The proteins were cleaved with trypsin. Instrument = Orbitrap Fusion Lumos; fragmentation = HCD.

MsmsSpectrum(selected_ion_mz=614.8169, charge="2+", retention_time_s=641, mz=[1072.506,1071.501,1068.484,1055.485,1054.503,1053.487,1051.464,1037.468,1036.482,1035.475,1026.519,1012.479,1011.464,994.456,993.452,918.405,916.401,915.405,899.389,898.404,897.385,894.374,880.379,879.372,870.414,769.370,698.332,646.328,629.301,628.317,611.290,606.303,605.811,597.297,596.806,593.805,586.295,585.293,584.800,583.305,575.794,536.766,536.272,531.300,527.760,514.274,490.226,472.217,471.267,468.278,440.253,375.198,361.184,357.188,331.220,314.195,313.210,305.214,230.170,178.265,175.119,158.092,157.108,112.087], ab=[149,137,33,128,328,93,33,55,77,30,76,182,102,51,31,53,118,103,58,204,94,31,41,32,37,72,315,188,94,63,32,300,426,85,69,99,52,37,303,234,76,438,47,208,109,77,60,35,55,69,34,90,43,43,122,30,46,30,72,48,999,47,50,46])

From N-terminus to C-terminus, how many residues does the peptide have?
7 residues long.

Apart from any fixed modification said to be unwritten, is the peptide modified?
Yes, it is modified: a TMTpro tag on the N-terminus.

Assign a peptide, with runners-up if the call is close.
- (tmtpro)-YDDAERR, 0.99

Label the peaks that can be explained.
175.119  y(1)
331.220  y(2)
531.300  y(4)
646.328  y(5)
468.278  b(1)
583.305  b(2)
698.332  b(3)
769.370  b(4)
898.404  b(5)
527.760  b(6)^2
157.108  y(1)-H2O
158.092  y(1)-NH3
313.210  y(2)-H2O
314.195  y(2)-NH3
514.274  y(4)-NH3
628.317  y(5)-H2O
629.301  y(5)-NH3
870.414  a(5)
605.811  p-H2O^2
606.303  p-NH3^2
357.188  internal-AER
472.217  internal-DAER
112.087  immonium R-NH3
305.214  intact tag

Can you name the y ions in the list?
y1, y2, y4 and y5.

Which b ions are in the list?
b1, b2, b3, b4, b5 and b6.

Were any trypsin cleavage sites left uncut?
1; cleavage was missed after R6.

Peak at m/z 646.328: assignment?
For m/z 646.328, the assignment is y(5): the last 5 residues (DAERR), charge 1+.